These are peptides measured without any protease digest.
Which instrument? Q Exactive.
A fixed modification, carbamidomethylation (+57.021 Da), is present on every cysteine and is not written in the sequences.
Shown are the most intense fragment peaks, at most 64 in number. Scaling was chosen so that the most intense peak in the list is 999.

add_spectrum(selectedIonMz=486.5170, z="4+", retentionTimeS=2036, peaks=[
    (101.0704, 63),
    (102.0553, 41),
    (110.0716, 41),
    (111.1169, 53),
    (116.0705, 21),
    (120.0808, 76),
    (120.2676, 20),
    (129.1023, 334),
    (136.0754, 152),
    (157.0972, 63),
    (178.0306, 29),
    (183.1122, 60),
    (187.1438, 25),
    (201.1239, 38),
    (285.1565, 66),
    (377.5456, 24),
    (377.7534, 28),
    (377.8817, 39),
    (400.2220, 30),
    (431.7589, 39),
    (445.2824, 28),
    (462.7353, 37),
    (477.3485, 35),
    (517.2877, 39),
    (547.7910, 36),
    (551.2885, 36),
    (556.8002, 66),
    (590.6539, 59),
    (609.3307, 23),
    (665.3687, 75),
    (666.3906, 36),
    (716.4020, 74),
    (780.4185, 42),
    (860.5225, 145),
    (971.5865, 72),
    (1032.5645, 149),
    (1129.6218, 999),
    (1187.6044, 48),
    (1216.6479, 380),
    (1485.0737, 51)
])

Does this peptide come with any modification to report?
Modified: yes (amidation on the C-terminus).

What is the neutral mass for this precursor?
First m/z − 1.00728, then × 4: 1942.039 Da.

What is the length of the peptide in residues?
Number of residues: 18.

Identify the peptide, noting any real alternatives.
GVQVETISPGDGRTFPKR-(-0.98) - 0.99

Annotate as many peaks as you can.
y7 860.5225; y9 +GD 1032.5645; y10 +P 1129.6218; y11 +S 1216.6479; y12^2+ +I 665.3687; y14^2+ +ET 780.4185; b2 +GV 157.0972; b3 +Q 285.1565; y10-NH3^2+ 556.8002; a2 129.1023; IS-H2O internal 183.1122; IS internal 201.1239; imm(Q) 101.0704; imm(E) 102.0553; imm(F) 120.0808

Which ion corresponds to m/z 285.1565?
What appears at m/z 285.1565 is b3, namely the first 3 residues (GVQ), charge 1+.

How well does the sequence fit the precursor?
The expected m/z is 486.5169, making the error +0.2 ppm.